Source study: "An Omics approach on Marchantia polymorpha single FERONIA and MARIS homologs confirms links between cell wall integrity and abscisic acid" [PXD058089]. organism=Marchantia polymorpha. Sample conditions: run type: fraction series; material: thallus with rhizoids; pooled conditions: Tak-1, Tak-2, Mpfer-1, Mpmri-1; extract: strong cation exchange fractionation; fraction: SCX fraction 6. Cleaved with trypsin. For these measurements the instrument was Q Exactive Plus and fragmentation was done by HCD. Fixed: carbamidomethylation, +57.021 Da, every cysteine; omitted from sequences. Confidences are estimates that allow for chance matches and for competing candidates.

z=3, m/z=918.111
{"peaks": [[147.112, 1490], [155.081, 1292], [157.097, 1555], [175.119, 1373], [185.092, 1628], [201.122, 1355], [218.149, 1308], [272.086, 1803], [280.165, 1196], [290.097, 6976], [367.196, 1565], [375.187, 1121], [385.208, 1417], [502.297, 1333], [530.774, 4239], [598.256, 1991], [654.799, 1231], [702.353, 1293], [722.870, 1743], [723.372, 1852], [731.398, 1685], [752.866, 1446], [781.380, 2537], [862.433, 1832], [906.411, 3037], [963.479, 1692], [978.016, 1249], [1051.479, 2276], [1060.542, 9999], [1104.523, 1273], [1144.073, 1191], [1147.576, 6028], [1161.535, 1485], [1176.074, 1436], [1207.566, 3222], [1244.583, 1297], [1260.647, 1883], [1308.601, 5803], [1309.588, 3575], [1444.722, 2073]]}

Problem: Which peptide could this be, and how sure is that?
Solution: SSDLPPHQEIGM(ox)PSLSPTMTQGNIAK
Posterior probability: 99%

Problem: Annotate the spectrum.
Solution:
y10: 1060.542
b3: 290.097
y11: 1147.576
b12: 1308.601
y10++: 530.774
y14: 1444.722
y12: 1260.647
y14++ M+1: 723.372
y8: 862.433
b3-H2O: 272.086
y14++: 722.870
y9: 963.479
y7: 731.398
int. PS: 185.092
int. PS-CO: 157.097
y1: 147.112
b11: 1161.535
int. PSLS: 385.208
y2-NH3: 201.122
y5: 502.297
y2: 218.149
b12-CH4SO: 1244.583
int. PPHQEI: 702.353
b10: 1104.523
b12++: 654.799

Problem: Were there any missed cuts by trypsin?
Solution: None.

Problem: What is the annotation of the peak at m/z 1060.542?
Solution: The identity of the m/z 1060.542 peak is y10: the last 10 residues (PTMTQGNIAK), charge 1+.

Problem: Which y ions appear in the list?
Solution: y1, y2, y5, y7, y8, y9, y10, y11, y12 and y14.

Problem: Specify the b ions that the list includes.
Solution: b3, b10, b11 and b12.